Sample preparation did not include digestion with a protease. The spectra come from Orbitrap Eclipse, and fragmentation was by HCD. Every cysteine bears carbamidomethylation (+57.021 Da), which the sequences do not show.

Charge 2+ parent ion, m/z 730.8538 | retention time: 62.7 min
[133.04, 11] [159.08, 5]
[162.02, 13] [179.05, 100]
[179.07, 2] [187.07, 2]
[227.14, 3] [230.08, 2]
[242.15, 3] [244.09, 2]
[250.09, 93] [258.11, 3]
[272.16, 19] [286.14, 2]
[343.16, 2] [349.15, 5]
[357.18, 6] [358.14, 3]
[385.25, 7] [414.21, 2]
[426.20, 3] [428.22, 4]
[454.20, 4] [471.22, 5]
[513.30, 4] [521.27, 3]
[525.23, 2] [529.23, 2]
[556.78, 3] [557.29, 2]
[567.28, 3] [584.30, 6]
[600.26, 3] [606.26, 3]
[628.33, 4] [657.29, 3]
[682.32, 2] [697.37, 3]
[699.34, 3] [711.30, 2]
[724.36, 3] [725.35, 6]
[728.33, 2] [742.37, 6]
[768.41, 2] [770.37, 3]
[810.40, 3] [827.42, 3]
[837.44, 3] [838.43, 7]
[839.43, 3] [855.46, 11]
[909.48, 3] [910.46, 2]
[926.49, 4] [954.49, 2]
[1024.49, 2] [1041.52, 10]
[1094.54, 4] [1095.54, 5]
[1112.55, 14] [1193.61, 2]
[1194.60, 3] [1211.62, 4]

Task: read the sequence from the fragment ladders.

The precursor's neutral mass is 1459.693 Da, given m/z 730.8538 and charge 2+.

The y ladder begins at 19.018 (water plus a proton) and is read from the C-terminus:
y1 179.05: +160.03 = C(+57.02)
y2 250.09: +71.04 = A
y3 349.15: +99.06 = V
y? 606.26: +257.11 = a gap that may be A + W, or E + Q (this step gives no order)
The whole peptide (MH+) lies 854.44 above the last y ion, matching an unresolved gap

In the b series, reading runs from the N-terminus and begins at a proton (1.007):
b2 159.08: +158.07 = a gap that may be A + S, or G + T (this step gives no order)
b3 272.16: +113.08 = L/I
b4 385.25: +113.09 = L/I
b5 513.30: +128.05 = Q
b6 628.33: +115.03 = D
b7 742.37: +114.04 = N
b8 855.46: +113.09 = L/I
b9 926.49: +71.03 = A
b10 1041.52: +115.03 = D
b11 1112.55: +71.03 = A
b12 1211.62: +99.07 = V
Subtracting water and the last b ion from MH+: 231.07 = a gap that may be A + C(+57.02) (this step gives no order)

So far the sequence reads [158.07 Da]LLQDNLADAVAC, with masses in place of the unread parts. Leu and Ile weigh the same, so both are written L.

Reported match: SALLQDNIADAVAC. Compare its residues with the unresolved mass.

158.07 = SA (calculated 158.069)
Calculated mass 1459.698 Da; observed 1459.693 Da.

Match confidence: very high
Fragment ions: 133.04 = imm C(cam), 159.08 = b2, 179.05 = y1, 187.07 = int. AD, 230.08 = int. DN, 242.15 = int. LQ, 244.09 = int. QD, 250.09 = y2, 258.11 = int. ADA, 272.16 = b3, 286.14 = int. DAV, 343.16 = int. DNI, 349.15 = y3, 357.18 = int. LQD, 385.25 = b4, 471.22 = int. LQDN, 513.30 = b5, 606.26 = y6, 628.33 = b6, 724.36 = b7-H2O, 725.35 = b7-NH3, 742.37 = b7, 837.44 = b8-H2O, 838.43 = b8-NH3, 855.46 = b8, 909.48 = b9-NH3, 926.49 = b9, 1024.49 = b10-NH3, 1041.52 = b10, 1094.54 = b11-H2O, 1095.54 = b11-NH3, 1112.55 = b11, 1193.61 = b12-H2O, 1194.60 = b12-NH3, 1211.62 = b12